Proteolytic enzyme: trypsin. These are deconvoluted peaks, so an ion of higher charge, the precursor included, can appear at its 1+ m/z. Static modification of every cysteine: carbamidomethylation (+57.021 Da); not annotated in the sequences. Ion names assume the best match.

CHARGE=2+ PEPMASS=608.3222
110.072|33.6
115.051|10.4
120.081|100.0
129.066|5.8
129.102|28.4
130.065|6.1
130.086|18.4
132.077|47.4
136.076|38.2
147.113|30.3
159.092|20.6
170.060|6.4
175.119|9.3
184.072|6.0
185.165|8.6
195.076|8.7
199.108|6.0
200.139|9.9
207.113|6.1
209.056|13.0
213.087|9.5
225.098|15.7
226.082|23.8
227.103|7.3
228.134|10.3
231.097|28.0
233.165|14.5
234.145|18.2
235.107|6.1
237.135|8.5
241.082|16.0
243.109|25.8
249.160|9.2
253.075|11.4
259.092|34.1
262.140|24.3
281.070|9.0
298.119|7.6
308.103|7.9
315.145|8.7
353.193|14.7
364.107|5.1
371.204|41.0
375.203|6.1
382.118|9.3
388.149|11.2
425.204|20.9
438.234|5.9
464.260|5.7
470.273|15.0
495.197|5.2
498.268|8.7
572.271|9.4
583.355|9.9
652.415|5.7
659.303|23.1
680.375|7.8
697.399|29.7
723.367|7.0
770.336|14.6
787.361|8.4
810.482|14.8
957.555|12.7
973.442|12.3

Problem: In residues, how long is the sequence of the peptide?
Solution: A total of 10 residues.

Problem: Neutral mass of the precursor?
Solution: Using (m/z − 1.00728) × 2, the mass is 1214.630 Da.

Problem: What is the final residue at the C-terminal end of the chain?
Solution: K, lysine.

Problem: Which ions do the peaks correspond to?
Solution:
y1: 147.113
y2: 234.145
y3: 371.204
y4: 470.273
y5: 583.355
y6: 697.399
y7: 810.482
y8: 957.555
b2: 259.092
y1-H2O: 129.102
y1-NH3: 130.086
y3-H2O: 353.193
y6-NH3: 680.375
b2-H2O: 241.082
b3-H2O: 388.149
a2: 231.097
int(LN-CO): 200.139
int(HS): 225.098
int(LN): 228.134
int(VH): 237.135
int(FLN): 375.203
int(NLVH): 464.260
immonium H: 110.072
immonium F: 120.081

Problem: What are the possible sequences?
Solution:
- EEFLNLVHSK 99%

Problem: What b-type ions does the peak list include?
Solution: b2.

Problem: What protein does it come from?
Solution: GTP cyclohydrolase 1 (LOC118276876, A0A2H1W8H6, Spodoptera frugiperda), residues 282 to 291 (other genes whose proteins hold it: 1).

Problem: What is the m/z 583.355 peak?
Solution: That peak, m/z 583.355, is y5: the last 5 residues (LVHSK), charge 1+.